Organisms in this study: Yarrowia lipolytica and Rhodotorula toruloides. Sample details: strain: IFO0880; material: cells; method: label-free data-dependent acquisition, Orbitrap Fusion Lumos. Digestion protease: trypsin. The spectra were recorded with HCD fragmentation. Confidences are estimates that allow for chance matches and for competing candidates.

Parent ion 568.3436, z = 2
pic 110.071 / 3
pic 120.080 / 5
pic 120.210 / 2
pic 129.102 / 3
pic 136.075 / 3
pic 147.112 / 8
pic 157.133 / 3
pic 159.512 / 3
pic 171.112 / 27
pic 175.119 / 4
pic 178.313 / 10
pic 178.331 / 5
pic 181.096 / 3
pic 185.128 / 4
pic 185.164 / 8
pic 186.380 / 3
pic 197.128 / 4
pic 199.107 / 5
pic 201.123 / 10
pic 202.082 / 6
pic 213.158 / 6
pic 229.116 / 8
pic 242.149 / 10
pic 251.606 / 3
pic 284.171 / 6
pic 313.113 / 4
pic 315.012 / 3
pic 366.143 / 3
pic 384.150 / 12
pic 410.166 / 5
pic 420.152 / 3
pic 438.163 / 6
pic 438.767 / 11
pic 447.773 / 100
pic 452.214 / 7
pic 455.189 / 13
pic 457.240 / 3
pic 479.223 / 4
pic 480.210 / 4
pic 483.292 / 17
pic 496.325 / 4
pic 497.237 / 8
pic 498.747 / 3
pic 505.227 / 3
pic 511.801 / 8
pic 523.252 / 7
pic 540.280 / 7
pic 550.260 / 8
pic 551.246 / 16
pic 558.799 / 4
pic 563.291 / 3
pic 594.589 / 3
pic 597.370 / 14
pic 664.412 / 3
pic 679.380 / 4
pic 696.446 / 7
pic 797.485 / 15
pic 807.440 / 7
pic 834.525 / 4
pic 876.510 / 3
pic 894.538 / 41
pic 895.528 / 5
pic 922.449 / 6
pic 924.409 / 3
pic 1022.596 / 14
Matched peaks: y(1)+ +K 147.112 | y(2)+ +H 284.171 | y(4)+ +IV 496.325 | y(5)+ +T 597.370 | y(7)+ +TV 797.485 | y(8)+ +P 894.538 | y(8)++ 447.773 | y(9)++ +A 483.292 | y(10)+ +G 1022.596 | y(10)++ 511.801 | b(2)+ +IG 171.112 | b(3)+ +A 242.149 | y(1)-H2O+ 129.102 | y(8)-H2O++ 438.767 | internal-PT-H2O 181.096 | internal-IV-CO 185.164 | internal-PT 199.107 | internal-TV 201.123 | internal-IV 213.158 | immonium H 110.071
Leading candidate: IGAPTVTIVHK
Confidence: 99%
PTMs: none; Theoretical neutral mass: 1134.6761 Da; Explained intensity: 58%; Specificity: one end was not made by the enzyme